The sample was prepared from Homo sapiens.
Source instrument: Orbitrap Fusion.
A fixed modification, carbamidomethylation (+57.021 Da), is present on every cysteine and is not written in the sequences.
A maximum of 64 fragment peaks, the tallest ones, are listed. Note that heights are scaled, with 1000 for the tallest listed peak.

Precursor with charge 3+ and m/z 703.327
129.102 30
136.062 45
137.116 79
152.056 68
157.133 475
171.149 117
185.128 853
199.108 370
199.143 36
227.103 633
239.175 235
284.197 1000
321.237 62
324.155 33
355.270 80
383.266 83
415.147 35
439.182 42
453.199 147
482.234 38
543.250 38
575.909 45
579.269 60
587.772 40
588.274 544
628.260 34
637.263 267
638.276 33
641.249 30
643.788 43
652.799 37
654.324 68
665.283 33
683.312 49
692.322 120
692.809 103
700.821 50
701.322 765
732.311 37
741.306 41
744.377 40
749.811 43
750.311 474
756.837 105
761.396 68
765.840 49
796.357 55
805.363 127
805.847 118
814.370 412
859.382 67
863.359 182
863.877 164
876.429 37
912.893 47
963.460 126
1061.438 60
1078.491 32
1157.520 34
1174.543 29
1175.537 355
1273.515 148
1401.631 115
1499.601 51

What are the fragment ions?
137.116: y(1)-H2O+ | 157.133: a(2)+ | 171.149: internal-VV-CO | 185.128: b(2)+ | 199.108: internal-PE-CO | 199.143: internal-VV | 227.103: internal-PE | 284.197: b(3)+ | 321.237: y(2)+ | 324.155: internal-PEP | 355.270: a(4)+ | 383.266: b(4)+ | 415.147: internal-PDSD | 439.182: internal-PEPD | 453.199: internal-PEPE | 482.234: y(8)-H3PO4++ | 588.274: y(10)-H3PO4++ | 628.260: y(10)-H2O++ | 637.263: y(10)++ | 641.249: internal-PEPDSD | 652.799: y(11)-H3PO4++ | 665.283: internal-PEPEPD | 701.322: y(12)-H3PO4++ | 741.306: y(12)-H2O++ | 750.311: y(12)++ | 761.396: y(6)-H3PO4+ | 765.840: y(13)-H3PO4++ | 814.370: y(14)-H3PO4++ | 859.382: y(6)+ | 863.359: y(14)++ | 876.429: y(7)-H3PO4+ | 912.893: y(15)++ | 963.460: y(8)-H3PO4+ | 1061.438: y(8)+ | 1078.491: y(9)-H3PO4+ | 1175.537: y(10)-H3PO4+ | 1273.515: y(10)+ | 1401.631: y(12)-H3PO4+ | 1499.601: y(12)+

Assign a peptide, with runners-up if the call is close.
ALVVPEPEPDSDS(ph)NQER(+10)K(+8) (very strong, 98%)